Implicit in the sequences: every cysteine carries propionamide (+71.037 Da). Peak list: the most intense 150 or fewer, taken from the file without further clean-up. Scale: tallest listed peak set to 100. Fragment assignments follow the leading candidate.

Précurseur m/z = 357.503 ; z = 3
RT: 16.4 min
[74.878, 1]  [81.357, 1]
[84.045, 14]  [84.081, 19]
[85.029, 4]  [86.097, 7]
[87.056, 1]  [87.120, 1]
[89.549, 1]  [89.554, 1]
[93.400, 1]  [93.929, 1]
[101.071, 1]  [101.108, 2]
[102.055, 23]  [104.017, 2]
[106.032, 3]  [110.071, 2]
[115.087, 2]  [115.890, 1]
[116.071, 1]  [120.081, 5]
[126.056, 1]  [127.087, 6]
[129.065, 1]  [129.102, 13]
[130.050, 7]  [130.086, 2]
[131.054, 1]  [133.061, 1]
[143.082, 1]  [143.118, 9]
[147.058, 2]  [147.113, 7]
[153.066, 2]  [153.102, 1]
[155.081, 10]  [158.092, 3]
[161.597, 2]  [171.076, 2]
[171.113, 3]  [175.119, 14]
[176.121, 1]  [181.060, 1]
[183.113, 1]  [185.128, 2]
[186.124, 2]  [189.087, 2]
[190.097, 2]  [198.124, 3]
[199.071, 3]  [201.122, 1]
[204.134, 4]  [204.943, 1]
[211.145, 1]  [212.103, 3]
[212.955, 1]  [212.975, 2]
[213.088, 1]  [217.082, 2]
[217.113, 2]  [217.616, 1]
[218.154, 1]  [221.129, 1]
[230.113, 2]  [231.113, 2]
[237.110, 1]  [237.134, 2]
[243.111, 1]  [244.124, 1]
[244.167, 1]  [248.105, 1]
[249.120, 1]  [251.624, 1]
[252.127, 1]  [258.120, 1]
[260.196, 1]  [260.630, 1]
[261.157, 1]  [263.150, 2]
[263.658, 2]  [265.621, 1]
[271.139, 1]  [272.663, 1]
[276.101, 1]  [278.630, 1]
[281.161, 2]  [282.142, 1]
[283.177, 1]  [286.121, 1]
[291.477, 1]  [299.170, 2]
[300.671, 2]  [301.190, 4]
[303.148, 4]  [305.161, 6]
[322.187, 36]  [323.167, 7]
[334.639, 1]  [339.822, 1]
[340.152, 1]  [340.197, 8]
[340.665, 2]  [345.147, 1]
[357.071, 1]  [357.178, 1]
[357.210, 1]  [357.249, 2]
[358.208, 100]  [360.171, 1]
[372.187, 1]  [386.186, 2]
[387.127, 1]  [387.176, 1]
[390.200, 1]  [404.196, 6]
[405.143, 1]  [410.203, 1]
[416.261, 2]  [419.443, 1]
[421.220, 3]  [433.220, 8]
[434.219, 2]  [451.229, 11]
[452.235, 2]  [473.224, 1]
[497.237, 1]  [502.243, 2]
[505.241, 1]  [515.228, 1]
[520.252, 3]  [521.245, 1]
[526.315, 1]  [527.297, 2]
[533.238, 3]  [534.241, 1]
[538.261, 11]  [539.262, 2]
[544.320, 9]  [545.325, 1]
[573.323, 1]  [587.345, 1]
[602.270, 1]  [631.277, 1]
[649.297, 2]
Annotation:
  84.045 imm E-H2O
  84.081 imm K-NH3
  101.108 a1
  102.055 imm E
  120.081 imm F
  158.092 y1-NH3
  161.597 y2^2
  175.119 y1
  176.121 y1 iso1
  217.113 y3-H2O^2
  217.616 y3-H2O^2 iso1
  258.120 b4-H2O^2
  260.630 y4-H2O^2
  286.121 b2-NH3
  303.148 b2
  305.161 y2-NH3
  322.187 y2
  386.186 b3-H2O
  404.196 b3
  405.143 internal CTE
  433.220 y3-H2O
  434.219 y3-H2O iso1
  451.229 y3
  452.235 y3 iso1
  505.241 a4
  515.228 b4-H2O
  520.252 y4-H2O
  533.238 b4
  534.241 b4 iso1
  538.261 y4
  539.262 y4 iso1
  649.297 y5-H2O
Best match: KCTESEFR
Probability correct: 99%
Not ruled out: -
PTMs: only the fixed ones; Formula: C44H71N13O16S; Calculated mass: 1069.4862 Da; Matched intensity: 37%; Backbone bonds with an ion: 6 of 7; Protein match: Low-density lipoprotein receptor-related protein 2 (LRP2, F1N6H1); Position in protein: 3755-3762; Taxon: Bos taurus; Observed mass: 1069.487 Da

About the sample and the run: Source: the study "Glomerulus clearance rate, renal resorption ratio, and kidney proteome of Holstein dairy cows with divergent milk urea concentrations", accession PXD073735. Taxon: Bos taurus. The sample: strain: German Holstein; material: kidney cortex and medulla; medium: total mixed ration, 15% crude protein. Proteolytic enzyme: trypsin. The instrument was Q Exactive HF.